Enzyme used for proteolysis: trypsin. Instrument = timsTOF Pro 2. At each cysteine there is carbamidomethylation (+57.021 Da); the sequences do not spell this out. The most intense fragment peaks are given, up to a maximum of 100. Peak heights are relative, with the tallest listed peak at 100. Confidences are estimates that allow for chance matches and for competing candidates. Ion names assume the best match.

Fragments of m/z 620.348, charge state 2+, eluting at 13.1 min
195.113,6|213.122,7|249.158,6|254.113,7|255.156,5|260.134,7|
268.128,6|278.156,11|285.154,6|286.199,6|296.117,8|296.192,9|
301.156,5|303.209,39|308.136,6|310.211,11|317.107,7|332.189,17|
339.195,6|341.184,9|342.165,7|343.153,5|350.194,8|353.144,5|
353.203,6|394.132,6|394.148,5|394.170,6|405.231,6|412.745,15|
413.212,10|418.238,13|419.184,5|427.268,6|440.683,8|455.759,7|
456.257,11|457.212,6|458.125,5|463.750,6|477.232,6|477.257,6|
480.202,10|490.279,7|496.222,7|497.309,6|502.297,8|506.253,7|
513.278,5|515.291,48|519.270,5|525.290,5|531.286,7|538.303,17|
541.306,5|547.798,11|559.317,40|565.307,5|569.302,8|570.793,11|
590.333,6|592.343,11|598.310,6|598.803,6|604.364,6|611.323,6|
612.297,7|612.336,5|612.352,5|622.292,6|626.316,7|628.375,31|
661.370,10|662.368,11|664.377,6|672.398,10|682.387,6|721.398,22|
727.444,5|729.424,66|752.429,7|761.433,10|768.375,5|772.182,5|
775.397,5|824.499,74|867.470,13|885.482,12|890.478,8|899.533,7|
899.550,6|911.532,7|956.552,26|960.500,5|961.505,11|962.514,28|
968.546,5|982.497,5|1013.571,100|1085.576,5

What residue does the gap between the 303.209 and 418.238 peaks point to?
The two peaks differ by 115.029; this matches aspartate (D), residue mass 115.027.

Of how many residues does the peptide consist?
Number of residues: 12.

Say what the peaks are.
{"y2": 303.209, "y3": 418.238, "y4": 515.291, "y5": 628.375, "y6": 727.444, "y7": 824.499, "y7++": 412.745, "y8": 911.532, "y9": 968.546, "y11++": 570.793, "b7": 612.297, "b3-H2O": 254.113, "prec-H2O++": 611.323, "internal-PVL": 310.211, "internal-GDGS": 317.107}

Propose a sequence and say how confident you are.
VGDGSPVLPDKR, high, 90%

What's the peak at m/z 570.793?
The identity of the m/z 570.793 peak is y11++: the last 11 residues (GDGSPVLPDKR), charge 2+.

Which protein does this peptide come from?
ADP-ribosylation factor-like protein 6-interacting protein 6 (Arl6ip6, Q8BH07), residues 76 to 87.